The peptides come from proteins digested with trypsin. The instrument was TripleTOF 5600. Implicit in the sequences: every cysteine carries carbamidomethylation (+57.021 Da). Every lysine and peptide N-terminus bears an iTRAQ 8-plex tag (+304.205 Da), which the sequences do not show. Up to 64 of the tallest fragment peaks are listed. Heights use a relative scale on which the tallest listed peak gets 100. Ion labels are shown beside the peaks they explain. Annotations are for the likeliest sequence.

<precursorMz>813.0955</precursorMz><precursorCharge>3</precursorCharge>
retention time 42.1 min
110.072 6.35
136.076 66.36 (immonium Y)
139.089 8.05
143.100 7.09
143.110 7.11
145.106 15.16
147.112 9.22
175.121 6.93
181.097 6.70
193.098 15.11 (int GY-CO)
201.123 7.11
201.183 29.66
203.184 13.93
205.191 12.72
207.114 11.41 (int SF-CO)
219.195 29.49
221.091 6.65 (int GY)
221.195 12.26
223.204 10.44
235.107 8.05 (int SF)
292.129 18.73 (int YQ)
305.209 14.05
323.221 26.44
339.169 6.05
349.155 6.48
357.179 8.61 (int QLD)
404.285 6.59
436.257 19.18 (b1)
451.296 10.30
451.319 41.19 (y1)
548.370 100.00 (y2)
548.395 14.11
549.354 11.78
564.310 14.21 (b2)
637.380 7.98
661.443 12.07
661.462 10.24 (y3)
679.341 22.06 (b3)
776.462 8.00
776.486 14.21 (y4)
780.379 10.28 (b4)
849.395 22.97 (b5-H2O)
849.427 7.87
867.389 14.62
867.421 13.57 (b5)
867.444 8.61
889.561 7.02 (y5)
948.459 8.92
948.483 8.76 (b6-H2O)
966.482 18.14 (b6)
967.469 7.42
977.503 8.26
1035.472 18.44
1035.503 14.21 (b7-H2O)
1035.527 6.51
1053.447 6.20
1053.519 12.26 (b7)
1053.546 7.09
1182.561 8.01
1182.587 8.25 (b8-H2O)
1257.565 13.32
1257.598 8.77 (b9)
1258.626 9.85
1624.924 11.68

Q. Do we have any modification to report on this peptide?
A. No, none to report.

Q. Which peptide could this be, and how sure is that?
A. MQDTSVSFGYQLDLPK
Confidence: near certain

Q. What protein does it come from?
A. Translocase of outer mitochondrial membrane 40 (TOMM40, A0ABI7Y5E2), residues 346 to 361.

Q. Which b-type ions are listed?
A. b1, b2, b3, b4, b5, b6, b7 and b9.

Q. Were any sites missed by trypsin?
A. The peptide contains none.

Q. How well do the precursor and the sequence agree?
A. With a calculated m/z of 813.1013, the error comes to -7.1 ppm.